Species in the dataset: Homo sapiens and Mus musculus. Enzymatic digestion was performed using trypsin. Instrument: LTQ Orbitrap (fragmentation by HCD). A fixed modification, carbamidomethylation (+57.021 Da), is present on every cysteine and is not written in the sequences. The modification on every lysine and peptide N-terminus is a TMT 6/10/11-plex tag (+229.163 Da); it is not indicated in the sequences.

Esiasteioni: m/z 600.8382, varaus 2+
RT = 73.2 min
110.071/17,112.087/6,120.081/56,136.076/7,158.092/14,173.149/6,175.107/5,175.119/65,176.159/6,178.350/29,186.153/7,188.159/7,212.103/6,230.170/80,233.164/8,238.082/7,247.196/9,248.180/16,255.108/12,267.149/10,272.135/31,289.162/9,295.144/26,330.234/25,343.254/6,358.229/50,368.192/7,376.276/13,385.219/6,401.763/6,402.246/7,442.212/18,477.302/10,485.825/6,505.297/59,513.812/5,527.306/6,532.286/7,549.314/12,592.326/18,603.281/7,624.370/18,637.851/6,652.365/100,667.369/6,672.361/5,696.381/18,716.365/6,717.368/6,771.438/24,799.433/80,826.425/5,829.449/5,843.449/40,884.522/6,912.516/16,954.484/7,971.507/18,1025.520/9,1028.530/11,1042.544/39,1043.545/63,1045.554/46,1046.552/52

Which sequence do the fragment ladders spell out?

A precursor at m/z 600.8382 with charge 2+ means a neutral mass of 1199.662 Da.

y ladder as read from the C-terminus, with water plus a proton (19.018) as the base:
y1 175.119: +156.101 = R
y2 289.162: +114.043 = N
y3 402.246: +113.084 = L/I
y4 549.314: +147.068 = F
y5 696.381: +147.067 = F
y6 843.449: +147.068 = F
From: last y ion; to: whole peptide (MH+); difference: 357.22 = Q with the terminal +229.16

Reading the b ions from the N-terminus, with a proton (1.007) as the start:
b1 358.229: +357.222 = Q with the terminal +229.16
b2 505.297: +147.068 = F
b3 652.365: +147.068 = F
b4 799.433: +147.068 = F
b5 912.516: +113.083 = L/I
What is left from the last b ion to MH+ less water: 270.14 = possibly N + R (order not shown)

Peptide matched to the spectrum: QFFFINR, computed mass 1199.665 Da. These steps cannot tell L from I.

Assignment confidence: firm, 99%
Annotated peaks: 652.365: b3 | 799.433: b4 | 230.170: cleaved tag | 175.119: y1 | 505.297: b2 | 120.081: imm(F) | 358.229: b1 | 843.449: y6 | 272.135: y2-NH3 | 295.144: FF internal | 330.234: a1 | 771.438: a4 | 624.370: a3 | 592.326: parent-NH3²⁺ | 442.212: FFF internal | 696.381: y5 | 912.516: b5 | 158.092: y1-NH3 | 549.314: y4 | 267.149: FF-CO internal | 477.302: a2 | 289.162: y2 | 402.246: y3 | 532.286: y4-NH3 | 385.219: y3-NH3 | 112.087: imm(R-NH3) | 884.522: a5 | 826.425: y6-NH3